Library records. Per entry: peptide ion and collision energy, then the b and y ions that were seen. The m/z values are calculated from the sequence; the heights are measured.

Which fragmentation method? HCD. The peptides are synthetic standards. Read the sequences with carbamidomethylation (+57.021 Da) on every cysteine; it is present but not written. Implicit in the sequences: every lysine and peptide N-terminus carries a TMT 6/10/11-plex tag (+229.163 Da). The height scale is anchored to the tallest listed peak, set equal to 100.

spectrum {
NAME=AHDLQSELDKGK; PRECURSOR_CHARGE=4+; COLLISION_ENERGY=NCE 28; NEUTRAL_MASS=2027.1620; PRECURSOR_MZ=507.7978
	219.637,5 (b2²⁺)
	277.150,38 (b3²⁺)
	301.207,1 (b1)
	333.692,23 (b4²⁺)
	376.276,1 (y1)
	395.781,17 (y3²⁺)
	397.722,42 (b5²⁺)
	433.297,7 (y2)
	438.266,6 (b2)
	441.238,9 (b6²⁺)
	453.295,29 (y4²⁺)
	454.938,3 (y8³⁺)
	492.633,1 (y9³⁺)
	505.759,11 (b7²⁺)
	509.837,43 (y5²⁺)
	532.631,2 (b10³⁺)
	553.293,22 (b3)
	562.301,2 (b8²⁺)
	574.358,25 (y6²⁺)
	617.874,100 (y7²⁺)
	619.814,1 (b9²⁺)
	666.377,18 (b4)
	681.903,30 (y8²⁺)
	738.445,3 (y9²⁺)
	794.436,3 (b5)
}

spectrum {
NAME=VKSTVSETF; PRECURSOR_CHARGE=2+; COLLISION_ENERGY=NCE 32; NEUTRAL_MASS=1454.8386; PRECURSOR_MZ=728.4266
	166.086,7 (y1)
	267.134,13 (y2)
	329.239,5 (b1)
	437.792,24 (b4²⁺)
	487.326,30 (b5²⁺)
	530.842,30 (b6²⁺)
	595.363,100 (b7²⁺)
	645.887,64 (b8²⁺)
	686.497,4 (b2)
	773.529,3 (b3)
	874.576,7 (b4)
	973.645,9 (b5)
	1060.677,6 (b6)
	1127.615,7 (y8)
	1189.719,10 (b7)
}

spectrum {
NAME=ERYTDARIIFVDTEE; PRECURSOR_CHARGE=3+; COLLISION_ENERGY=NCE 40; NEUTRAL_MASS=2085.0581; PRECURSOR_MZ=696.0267
	148.060,80 (y1)
	258.161,24 (b2²⁺)
	277.103,5 (y2)
	339.692,2 (b3²⁺)
	359.213,13 (b1)
	378.151,2 (y3)
	390.216,4 (b4²⁺)
	447.730,75 (b5²⁺)
	515.314,9 (b2)
	561.299,45 (b7²⁺)
	617.841,15 (b8²⁺)
	674.383,27 (b9²⁺)
	747.917,35 (b10²⁺)
	779.425,2 (b4)
	797.451,24 (b11²⁺)
	854.965,100 (b12²⁺)
	894.452,71 (b5)
	905.488,4 (b13²⁺)
	965.483,5 (y8)
	970.010,4 (b14²⁺)
	1192.621,5 (y10)
}

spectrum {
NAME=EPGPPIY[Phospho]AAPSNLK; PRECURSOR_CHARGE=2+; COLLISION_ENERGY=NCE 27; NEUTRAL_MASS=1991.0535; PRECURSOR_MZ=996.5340
	359.213,90 (b1)
	376.276,10 (y1)
	456.266,2 (b2)
	489.360,4 (y2)
	513.287,20 (b3)
	603.403,2 (y3)
	610.340,2 (b4)
	740.394,15 (y11²⁺)
	787.488,18 (y5)
	817.431,100 (y13²⁺)
	820.477,3 (b6)
	858.525,5 (y6)
	929.562,3 (y7)
	1063.506,1 (b7)
	1134.543,1 (b8)
	1172.591,2 (y8)
	1205.581,6 (b9)
	1382.728,2 (y10)
	1479.781,7 (y11)
	1616.792,3 (b13)
	1633.855,22 (y13)
}

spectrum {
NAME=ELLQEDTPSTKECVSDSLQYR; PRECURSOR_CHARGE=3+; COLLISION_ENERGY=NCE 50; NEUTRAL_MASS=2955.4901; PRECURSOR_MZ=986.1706
	175.119,25 (y1)
	338.182,7 (y2)
	359.213,100 (b1)
	466.241,3 (y3)
	472.297,51 (b2)
	579.325,3 (y4)
	585.381,23 (b3)
	666.357,31 (y5)
	713.440,12 (b4)
	781.384,1 (y6)
	807.411,2 (y11²⁺)
	842.482,5 (b5)
	868.416,3 (y7)
	957.509,13 (b6)
	967.484,2 (y8)
	1058.557,2 (b7)
	1127.515,3 (y9)
	1256.558,1 (y10)
}

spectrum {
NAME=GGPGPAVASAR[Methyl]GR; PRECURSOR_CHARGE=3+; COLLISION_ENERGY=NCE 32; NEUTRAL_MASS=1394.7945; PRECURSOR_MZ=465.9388
	175.119,5 (y1)
	232.140,4 (y2)
	237.151,3 (y4²⁺)
	280.667,4 (y5²⁺)
	287.192,4 (b1)
	316.185,9 (y6²⁺)
	344.213,13 (b2)
	365.720,9 (y7²⁺)
	449.764,8 (y9²⁺)
	473.294,3 (y4)
	478.275,3 (y10²⁺)
	498.287,100 (b4)
	526.802,14 (y11²⁺)
	555.312,11 (y12²⁺)
	560.326,13 (y5)
	582.838,4 (b11²⁺)
	611.349,5 (b12²⁺)
	631.363,18 (y6)
	666.377,60 (b6)
	730.432,4 (y7)
	765.446,8 (b7)
	801.469,2 (y8)
	836.483,2 (b8)
}

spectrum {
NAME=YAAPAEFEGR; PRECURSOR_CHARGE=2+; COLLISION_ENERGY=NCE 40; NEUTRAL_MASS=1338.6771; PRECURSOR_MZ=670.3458
	175.119,56 (y1)
	232.140,100 (y2)
	361.183,6 (y3)
	393.234,68 (b1)
	464.271,73 (b2)
	508.251,28 (y4)
	535.308,78 (b3)
	632.361,3 (b4)
	637.294,3 (y5)
	703.398,17 (b5)
	708.331,3 (y6)
	805.384,17 (y7)
	832.440,21 (b6)
	876.421,7 (y8)
	947.458,10 (y9)
}